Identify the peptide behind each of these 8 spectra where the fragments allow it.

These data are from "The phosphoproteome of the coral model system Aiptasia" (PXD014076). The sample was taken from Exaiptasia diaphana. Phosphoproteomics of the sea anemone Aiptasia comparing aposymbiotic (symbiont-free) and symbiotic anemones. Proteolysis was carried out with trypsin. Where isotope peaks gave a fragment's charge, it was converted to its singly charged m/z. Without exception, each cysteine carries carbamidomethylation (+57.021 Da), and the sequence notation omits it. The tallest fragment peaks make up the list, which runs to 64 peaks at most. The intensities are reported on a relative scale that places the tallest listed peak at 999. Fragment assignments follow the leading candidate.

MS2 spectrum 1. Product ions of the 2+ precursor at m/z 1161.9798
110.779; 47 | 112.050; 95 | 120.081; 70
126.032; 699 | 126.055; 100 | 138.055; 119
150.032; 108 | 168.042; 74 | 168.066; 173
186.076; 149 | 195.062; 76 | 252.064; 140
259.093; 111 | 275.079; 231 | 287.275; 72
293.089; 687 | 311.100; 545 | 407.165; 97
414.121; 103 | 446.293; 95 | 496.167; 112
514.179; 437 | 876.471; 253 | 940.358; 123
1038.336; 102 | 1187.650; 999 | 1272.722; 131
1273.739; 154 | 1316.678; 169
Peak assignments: 446.293: y4, 876.471: y8, 1187.650: y11, 1316.678: y12, 1038.336: b9-H3PO4
Sequence: AVDS[Phospho]S[Phospho]EEEEPTISEDVVVTK
Estimated confidence: weak, 60%
Observed mass: 2321.945 Da

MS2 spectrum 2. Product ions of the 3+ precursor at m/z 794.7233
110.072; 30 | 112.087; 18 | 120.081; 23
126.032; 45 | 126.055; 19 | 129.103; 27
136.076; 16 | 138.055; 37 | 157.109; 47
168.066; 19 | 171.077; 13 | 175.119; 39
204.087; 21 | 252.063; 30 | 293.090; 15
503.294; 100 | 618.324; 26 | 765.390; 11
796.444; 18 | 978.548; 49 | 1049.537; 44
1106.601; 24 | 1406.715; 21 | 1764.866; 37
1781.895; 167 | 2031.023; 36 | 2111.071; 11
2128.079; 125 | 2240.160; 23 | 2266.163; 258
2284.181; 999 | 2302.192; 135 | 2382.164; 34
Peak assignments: 175.119: y1, 503.294: y4, 618.324: y5, 765.390: y6, 1049.537: y9, 796.444: b7, 157.109: y1-H2O, 2031.023: y18-H3PO4, 2128.079: y19-H3PO4, 978.548: b9-H3PO4, 1106.601: b10-H3PO4, 1406.715: b13-H3PO4, 1781.895: b16-H3PO4, 2382.164: p, 112.087: imm R-NH3, 120.081: imm F
Sequence: RPPSTTRIS[Phospho]QEGNLFDINTR
Estimated confidence: strong, 90%
Competing matches: RPPS[Phospho]TTRISQEGNLFDINTR (very weak, 5%)
The doubt is over which residue is modified.
Calculated monoisotopic mass: 2381.1489 Da
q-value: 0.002
Protein match: SH3 domain-containing protein (A0A913WQF3)
Taxon: Exaiptasia diaphana
Observed mass: 2381.148 Da

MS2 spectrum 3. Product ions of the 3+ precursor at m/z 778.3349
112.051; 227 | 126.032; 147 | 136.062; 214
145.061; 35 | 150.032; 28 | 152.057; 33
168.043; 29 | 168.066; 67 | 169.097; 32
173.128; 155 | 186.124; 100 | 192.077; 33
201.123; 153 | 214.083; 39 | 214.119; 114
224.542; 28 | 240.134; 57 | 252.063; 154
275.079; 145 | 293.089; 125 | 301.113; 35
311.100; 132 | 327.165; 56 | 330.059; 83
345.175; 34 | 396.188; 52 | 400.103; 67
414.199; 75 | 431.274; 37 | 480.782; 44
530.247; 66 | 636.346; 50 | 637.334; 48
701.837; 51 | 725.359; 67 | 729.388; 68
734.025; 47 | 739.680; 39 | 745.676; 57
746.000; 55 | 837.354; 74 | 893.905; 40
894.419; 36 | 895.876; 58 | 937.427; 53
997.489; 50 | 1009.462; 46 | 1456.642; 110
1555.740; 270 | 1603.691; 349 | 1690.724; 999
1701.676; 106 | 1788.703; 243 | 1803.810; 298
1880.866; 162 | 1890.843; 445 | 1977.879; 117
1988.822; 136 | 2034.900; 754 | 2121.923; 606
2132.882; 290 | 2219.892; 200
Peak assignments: 431.274: y3, 1701.676: y14, 1788.703: y15, 1988.822: y17, 2132.882: y19, 2219.892: y20, 201.123: b2, 345.175: b4, 530.247: y9-H3PO4 2+, 1603.691: y14-H3PO4, 1690.724: y15-H3PO4, 1803.810: y16-H3PO4, 1890.843: y17-H3PO4, 1977.879: y18-H3PO4, 2034.900: y19-H3PO4, 2121.923: y20-H3PO4, 240.134: b3-H2O, 327.165: b4-H2O, 414.199: b5-H2O, 173.128: a2, 745.676: p-H3PO4 3+, 145.061: int(SG)
Sequence: LSGSSLSSDDNLSQNS[Phospho]DDKQR
Estimated confidence: weak, 45%
Competing matches: LSGSSLSSDDNLS[Phospho]QNSDDKQR (weak, 40%)
The doubt is over which residue is modified.
Protein match: PH domain-containing protein (A0A913XK91)
Taxon: Exaiptasia diaphana
Observed mass: 2331.983 Da

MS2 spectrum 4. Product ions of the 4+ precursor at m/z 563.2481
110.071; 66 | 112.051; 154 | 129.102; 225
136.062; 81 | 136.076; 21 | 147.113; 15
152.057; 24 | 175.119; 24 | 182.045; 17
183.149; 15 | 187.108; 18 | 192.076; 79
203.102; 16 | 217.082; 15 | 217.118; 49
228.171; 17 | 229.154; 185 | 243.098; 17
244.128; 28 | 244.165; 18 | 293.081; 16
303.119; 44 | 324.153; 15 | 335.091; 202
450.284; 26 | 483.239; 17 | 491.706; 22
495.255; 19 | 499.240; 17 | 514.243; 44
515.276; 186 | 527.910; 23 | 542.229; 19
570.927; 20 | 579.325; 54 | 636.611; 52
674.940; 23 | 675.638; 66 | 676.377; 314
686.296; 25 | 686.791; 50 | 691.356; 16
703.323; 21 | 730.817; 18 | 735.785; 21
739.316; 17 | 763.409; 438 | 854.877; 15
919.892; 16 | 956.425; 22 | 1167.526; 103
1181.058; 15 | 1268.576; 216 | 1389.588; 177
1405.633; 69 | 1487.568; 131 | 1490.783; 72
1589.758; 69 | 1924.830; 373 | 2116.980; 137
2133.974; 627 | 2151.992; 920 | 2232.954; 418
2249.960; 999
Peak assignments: 175.119: y1, 450.284: y3, 579.325: y4, 676.377: y5, 763.409: y6, 483.239: y8 2+, 1167.526: y10, 1268.576: y11, 1405.633: y12, 703.323: y12 2+, 674.940: y17 3+, 228.171: b2, 491.706: b8 2+, 542.229: b9 2+, 1487.568: b13, 854.877: y15-H3PO4 2+, 1924.830: y17-H3PO4, 1389.588: b13-H3PO4, 2249.960: p, 110.071: imm H, 136.076: imm Y
Sequence: KVSEAS[Phospho]YHTSDSDSPEKFR
Estimated confidence: moderate, 80%
Competing matches: KVSEASY[Phospho]HTSDSDSPEKFR (very weak, 15%)
The doubt is over which residue is modified.
Protein match: START domain-containing protein (A0A913YAM3)
Taxon: Exaiptasia diaphana
Observed mass: 2248.963 Da

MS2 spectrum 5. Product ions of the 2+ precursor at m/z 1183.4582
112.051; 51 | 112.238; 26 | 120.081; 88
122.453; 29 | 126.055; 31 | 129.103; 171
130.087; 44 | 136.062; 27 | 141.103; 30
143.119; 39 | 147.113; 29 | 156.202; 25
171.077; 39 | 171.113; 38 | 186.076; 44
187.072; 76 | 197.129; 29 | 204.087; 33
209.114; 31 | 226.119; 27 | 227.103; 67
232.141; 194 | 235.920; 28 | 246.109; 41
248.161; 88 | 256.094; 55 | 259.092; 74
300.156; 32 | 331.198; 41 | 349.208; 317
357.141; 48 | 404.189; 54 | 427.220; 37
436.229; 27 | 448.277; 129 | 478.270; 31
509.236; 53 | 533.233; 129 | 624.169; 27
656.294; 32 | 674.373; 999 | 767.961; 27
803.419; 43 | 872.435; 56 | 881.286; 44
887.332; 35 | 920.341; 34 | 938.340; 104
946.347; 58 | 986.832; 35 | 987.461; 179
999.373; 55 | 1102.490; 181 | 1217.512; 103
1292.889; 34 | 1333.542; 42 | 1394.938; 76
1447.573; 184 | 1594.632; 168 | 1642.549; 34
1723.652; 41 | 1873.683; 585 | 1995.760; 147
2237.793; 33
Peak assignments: 147.113: y1, 248.161: y2, 349.208: y3, 448.277: y4, 674.373: y6, 803.419: y7, 187.072: b2, 129.103: y1-H2O, 130.087: y1-NH3, 331.198: y3-H2O, 872.435: y8-H3PO4, 987.461: y9-H3PO4, 1102.490: y10-H3PO4, 1217.512: y11-H3PO4, 1447.573: y13-H3PO4, 1594.632: y14-H3PO4, 256.094: b3-H2O, 357.141: b4-H2O, 656.294: b7-H2O, 246.109: a3, 143.119: int(GL-CO), 171.113: int(GL), 227.103: int(EP), 300.156: int(GLE), 427.220: int(PEVT), 120.081: imm F
Sequence: GESTGLEFDDDDDS[Phospho]EPEVTTK
Estimated confidence: very strong, 99%
Calculated monoisotopic mass: 2364.9006 Da
Protein match: Uncharacterized protein (A0A913WWE5)
Taxon: Exaiptasia diaphana
Observed mass: 2364.902 Da

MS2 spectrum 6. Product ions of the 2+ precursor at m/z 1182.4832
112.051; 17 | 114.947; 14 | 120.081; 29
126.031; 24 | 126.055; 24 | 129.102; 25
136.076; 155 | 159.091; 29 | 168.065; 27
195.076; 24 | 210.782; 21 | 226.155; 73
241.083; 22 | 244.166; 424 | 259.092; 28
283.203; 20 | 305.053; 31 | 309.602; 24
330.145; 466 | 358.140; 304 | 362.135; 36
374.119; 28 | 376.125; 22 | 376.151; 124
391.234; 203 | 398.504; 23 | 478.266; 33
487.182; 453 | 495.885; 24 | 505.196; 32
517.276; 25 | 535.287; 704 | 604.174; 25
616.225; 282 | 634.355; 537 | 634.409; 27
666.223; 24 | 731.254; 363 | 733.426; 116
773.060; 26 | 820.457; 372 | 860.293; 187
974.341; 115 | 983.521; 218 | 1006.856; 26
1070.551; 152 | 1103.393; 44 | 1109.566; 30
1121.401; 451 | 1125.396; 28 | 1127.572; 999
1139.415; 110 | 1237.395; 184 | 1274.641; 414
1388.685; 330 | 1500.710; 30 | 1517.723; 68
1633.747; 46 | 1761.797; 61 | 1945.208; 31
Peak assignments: 244.166: y2, 391.234: y3, 478.266: y4, 535.287: y5, 634.355: y6, 733.426: y7, 820.457: y8, 983.521: y9, 1070.551: y10, 1127.572: y11, 1274.641: y12, 1388.685: y13, 1517.723: y14, 1761.797: y16, 1237.395: b9, 129.102: y1-H2O, 226.155: y2-H2O, 517.276: y5-H2O, 1109.566: y11-H2O, 1500.710: y14-NH3, 376.151: b3-H3PO4, 505.196: b4-H3PO4, 1139.415: b9-H3PO4, 241.083: int(EE-H2O), 259.092: int(EE), 374.119: int(EED), 120.081: imm F, 136.076: imm Y
Sequence: [Acetyl]-TS[Phospho]YEEDENFGSYSVVGSFPK
Estimated confidence: moderate, 70%
Competing matches: [Acetyl]-T[Phospho]SYEEDENFGSYSVVGSFPK (very weak, 25%)
The doubt is over which residue is modified.
Protein match: Ras-related GTP-binding protein (A0A913YG39)
Taxon: Exaiptasia diaphana
Observed mass: 2362.952 Da

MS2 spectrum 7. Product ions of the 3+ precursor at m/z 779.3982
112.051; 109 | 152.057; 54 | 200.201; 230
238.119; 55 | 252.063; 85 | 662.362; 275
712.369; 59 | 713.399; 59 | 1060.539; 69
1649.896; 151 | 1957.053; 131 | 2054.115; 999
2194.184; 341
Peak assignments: 662.362: y12 2+, 1649.896: y15, 1957.053: y18, 2054.115: y19
Sequence: TT[Phospho]PPPLPQTPPPAEHNLVPPR
Estimated confidence: weak, 40%
Competing matches: TTPPPLPQT[Phospho]PPPAEHNLVPPR (very weak, 10%); T[Phospho]TPPPLPQTPPPAEHNLVPPR (very weak, 10%)
The doubt is over which residue is modified.
Observed mass: 2335.173 Da

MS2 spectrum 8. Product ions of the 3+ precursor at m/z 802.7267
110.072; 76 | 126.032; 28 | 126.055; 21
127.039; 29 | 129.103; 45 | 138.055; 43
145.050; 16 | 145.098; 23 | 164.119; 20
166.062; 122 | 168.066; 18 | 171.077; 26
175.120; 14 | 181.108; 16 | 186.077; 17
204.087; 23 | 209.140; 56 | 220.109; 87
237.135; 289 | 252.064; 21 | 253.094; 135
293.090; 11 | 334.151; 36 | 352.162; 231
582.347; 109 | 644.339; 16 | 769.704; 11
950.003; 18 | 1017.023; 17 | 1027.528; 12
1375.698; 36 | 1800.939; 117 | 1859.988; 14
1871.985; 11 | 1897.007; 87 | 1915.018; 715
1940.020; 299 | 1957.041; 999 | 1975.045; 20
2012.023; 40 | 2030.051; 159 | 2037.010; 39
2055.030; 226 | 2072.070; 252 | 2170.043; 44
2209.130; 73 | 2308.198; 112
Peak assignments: 175.120: y1, 582.347: y5, 2055.030: y19, 2170.043: y20, 769.704: y21 3+, 237.135: b2, 352.162: b3, 1859.988: y18-H3PO4, 1957.041: y19-H3PO4, 2037.010: y19-H2O, 2072.070: y20-H3PO4, 2209.130: y21-H3PO4, 334.151: b3-H2O, 209.140: a2, 253.094: int(HD), 644.339: int(PTTTSR), 110.072: imm H
Sequence: VHDPTTTSRPVSGPPQS[Phospho]PPRGR
Estimated confidence: weak, 55%
Competing matches: VHDPTTTSRPVS[Phospho]GPPQSPPRGR (very weak, 10%); VHDPTTTS[Phospho]RPVSGPPQSPPRGR (very weak, 10%); VHDPT[Phospho]TTSRPVSGPPQSPPRGR (very weak, 5%)
The doubt is over which residue is modified.
Observed mass: 2405.158 Da